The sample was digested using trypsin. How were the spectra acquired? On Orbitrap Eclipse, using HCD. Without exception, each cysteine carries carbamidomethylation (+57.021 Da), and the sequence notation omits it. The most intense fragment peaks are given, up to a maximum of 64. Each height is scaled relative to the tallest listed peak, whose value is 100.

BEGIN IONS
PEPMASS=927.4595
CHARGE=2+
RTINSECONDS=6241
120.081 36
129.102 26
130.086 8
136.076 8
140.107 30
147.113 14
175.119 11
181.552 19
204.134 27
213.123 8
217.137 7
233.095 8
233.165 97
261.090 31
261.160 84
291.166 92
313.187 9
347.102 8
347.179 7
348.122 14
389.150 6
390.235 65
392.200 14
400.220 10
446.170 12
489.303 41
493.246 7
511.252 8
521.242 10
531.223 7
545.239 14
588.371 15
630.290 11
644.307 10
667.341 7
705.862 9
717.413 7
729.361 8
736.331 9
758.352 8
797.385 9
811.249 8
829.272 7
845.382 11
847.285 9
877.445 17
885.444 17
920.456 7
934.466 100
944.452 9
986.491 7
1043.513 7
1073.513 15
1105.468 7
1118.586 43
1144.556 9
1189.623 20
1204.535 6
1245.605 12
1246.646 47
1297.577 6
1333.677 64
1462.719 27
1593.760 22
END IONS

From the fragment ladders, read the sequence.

Given a precursor m/z of 927.4595 and a charge of 2+, the neutral mass equals 1852.904 Da.

Starting from water plus a proton (19.018), the y series reads from the C-terminus:
y1 147.113: +128.095 = K
y2 204.134: +57.021 = G
y3 291.166: +87.032 = S
y4 390.235: +99.069 = V
y5 489.303: +99.068 = V
y6 588.371: +99.068 = V
y7 717.413: +129.042 = E
y8 877.445: +160.032 = C(+57.02)
y9 934.466: +57.021 = G
y(n) 1118.586: +184.120 = a gap that could be A + L/I
y(n) 1189.623: +71.037 = A
y(n) 1246.646: +57.023 = G
y(n) 1333.677: +87.031 = S
y(n) 1462.719: +129.042 = E
y(n) 1593.760: +131.041 = M
Last y ion to whole peptide (MH+): 260.15 = a gap that could be F + L/I

We read the b series from the N-terminus, starting from a proton (1.007):
b2 261.160: +260.153 = a gap that could be F + L/I
b3 392.200: +131.040 = M
b4 521.242: +129.042 = E
b(n) 736.331: +215.089 = a gap that could be N + T, or Q + S
b(n) 920.456: +184.125 = a gap that could be A + L/I

Putting the steps together: <gap 260.153>MESGA<gap 184.125>GCEVVVSGK. This is not a full sequence.

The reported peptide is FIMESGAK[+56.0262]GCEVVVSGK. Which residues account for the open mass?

260.153: FI, 260.152 by calculation
184.125: K[+56.0262], 184.121 by calculation
Peptide mass: 1852.906 Da (calculated).

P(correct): 90%
Peak labels:
147.113 → y_1
204.134 → y_2
291.166 → y_3
390.235 → y_4
489.303 → y_5
588.371 → y_6
717.413 → y_7
877.445 → y_8
934.466 → y_9
1118.586 → y_10
1189.623 → y_11
1246.646 → y_12
1333.677 → y_13
667.341 → y_13²⁺
1462.719 → y_14
1593.760 → y_15
797.385 → y_15²⁺
261.160 → b_2
392.200 → b_3
521.242 → b_4
736.331 → b_7
920.456 → b_8
129.102 → y_1-H2O
130.086 → y_1-NH3
233.165 → a_2
493.246 → a_4
233.095 → int ME-CO
261.090 → int ME
313.187 → int GAK[+56.0262]
347.102 → int GCE
348.122 → int MES
389.150 → int CEV
400.220 → int SGAK[+56.0262]
446.170 → int GCEV
531.223 → int K[+56.0262]GCE
120.081 → imm(F)